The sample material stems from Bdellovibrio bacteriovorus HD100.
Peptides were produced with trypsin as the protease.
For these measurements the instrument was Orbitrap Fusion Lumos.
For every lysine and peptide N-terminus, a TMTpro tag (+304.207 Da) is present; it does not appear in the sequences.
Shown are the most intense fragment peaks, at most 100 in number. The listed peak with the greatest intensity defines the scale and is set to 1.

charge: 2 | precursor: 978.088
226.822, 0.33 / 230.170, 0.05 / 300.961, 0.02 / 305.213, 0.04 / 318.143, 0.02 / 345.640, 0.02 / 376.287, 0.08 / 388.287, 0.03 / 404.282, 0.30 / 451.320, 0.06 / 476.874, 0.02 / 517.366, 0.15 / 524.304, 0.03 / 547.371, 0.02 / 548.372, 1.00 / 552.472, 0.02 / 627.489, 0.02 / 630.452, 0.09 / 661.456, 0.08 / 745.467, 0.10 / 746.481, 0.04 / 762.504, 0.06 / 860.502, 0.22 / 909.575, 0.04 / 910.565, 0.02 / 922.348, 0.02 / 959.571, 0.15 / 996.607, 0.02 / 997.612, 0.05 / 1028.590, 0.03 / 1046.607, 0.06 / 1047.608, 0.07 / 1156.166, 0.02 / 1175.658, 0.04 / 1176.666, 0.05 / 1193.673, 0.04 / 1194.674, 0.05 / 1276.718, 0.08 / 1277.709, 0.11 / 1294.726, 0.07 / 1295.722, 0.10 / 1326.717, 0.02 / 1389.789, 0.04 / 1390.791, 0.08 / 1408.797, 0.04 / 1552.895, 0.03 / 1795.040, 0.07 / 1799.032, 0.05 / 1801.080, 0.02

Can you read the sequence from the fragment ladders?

The precursor appears at m/z 978.088 with charge 2+; its neutral mass is 1954.161 Da.

y ladder, starting at 19.018 for water plus a proton, read from the C-terminus:
y1 451.320: +432.302 = K(+304.21)
y2 548.372: +97.052 = P
y3 661.456: +113.084 = L/I
y4 762.504: +101.048 = T
y5 909.575: +147.071 = F
y6 996.607: +87.032 = S
Subtract the last y ion from the whole peptide (MH+): 958.56 = an unassigned stretch

The b series goes from the N-terminus, and its starting value is a proton (1.007):
b1 404.282: +403.275 = V with the terminal +304.21
b2 517.366: +113.084 = L/I
b3 630.452: +113.086 = L/I
b5 860.502: +230.050 = a gap consistent with D + D
b6 959.571: +99.069 = V
b7 1046.607: +87.036 = S
b8 1193.673: +147.066 = F
b9 1294.726: +101.053 = T
Whole peptide (MH+, less water) minus the last b ion: 642.43 = an unassigned stretch

So far the sequence reads VLL[230.050 Da]VSFTLPK, with masses in place of the unread parts. L stands for leucine or isoleucine, which have the same mass.

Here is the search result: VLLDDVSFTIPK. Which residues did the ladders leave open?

Gap 230.050 -> DD (230.054)
Peptide mass: 1954.164 Da (calculated).

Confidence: 99%
Fragment annotation: 305.213 (tag ion), 376.287 (a1), 404.282 (b1), 451.320 (y1), 517.366 (b2), 548.372 (y2), 630.452 (b3), 661.456 (y3), 762.504 (y4), 860.502 (b5), 909.575 (y5), 959.571 (b6), 996.607 (y6), 1028.590 (b7-H2O), 1046.607 (b7), 1047.608 (b7 isotope), 1175.658 (b8-H2O), 1176.666 (b8-H2O isotope), 1193.673 (b8), 1194.674 (b8 isotope), 1276.718 (b9-H2O), 1294.726 (b9), 1295.722 (b9 isotope), 1389.789 (b10-H2O)